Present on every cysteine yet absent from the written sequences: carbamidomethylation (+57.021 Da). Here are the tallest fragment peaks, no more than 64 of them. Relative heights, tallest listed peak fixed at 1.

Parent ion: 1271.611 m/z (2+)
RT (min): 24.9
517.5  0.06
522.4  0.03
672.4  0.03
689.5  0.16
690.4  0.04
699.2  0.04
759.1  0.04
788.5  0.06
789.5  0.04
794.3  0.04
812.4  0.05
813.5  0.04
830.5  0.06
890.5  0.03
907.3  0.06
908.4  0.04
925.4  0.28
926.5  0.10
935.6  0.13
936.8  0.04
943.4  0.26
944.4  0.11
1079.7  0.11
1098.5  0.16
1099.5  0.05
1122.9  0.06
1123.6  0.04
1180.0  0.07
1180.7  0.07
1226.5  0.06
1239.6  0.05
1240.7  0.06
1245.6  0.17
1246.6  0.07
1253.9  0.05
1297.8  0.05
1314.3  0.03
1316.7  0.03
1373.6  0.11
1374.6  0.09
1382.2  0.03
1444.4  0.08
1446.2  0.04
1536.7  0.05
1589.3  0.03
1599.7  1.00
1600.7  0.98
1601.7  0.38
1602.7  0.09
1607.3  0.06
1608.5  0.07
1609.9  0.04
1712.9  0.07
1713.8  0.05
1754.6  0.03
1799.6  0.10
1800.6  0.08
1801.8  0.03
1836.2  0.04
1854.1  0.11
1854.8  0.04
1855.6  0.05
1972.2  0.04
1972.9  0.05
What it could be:
1) AILSGEGDSLPEGAFYM[+15.9949]VGDLASAR | 99%
Elemental formula: C110H172N28O39S
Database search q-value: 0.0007
Protein: ATP synthase subunit beta (LEL_05987, A0A168GC89)
Neutral mass: 2541.207 Da
Order taken from the database: A1-L3, G5-D8, P11-E12, G19-R25
Assigned peaks: y15 = 1599.7, y15 13C = 1600.7, b10-H2O = 925.4, b10 = 943.4, y11 = 1245.6, y10 = 1098.5, y7 = 689.5, y9 = 935.6, b10 13C = 944.4, b18 = 1854.1, y13 = 1373.6, y21++ = 1079.7, y17 = 1799.6, b10-H2O 13C = 926.5, y13 13C = 1374.6, y17 13C = 1800.6, b15 = 1444.4, y16 = 1712.9, y11 13C = 1246.6, b9 = 830.5, y8 = 788.5, b13 = 1226.5, y22++ = 1122.9, y16 13C = 1713.8, b9-H2O = 812.4, y10 13C = 1099.5, y9 13C = 936.8, y8 13C = 789.5, y7 13C = 690.4, y12 = 1316.7, b17 = 1754.6, y7-NH3 = 672.4

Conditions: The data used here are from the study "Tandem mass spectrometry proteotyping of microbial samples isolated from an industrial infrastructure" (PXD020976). Digestion protease: trypsin. These spectra were measured on LTQ Orbitrap. MS2 resolution: low (0.5 m/z tolerance).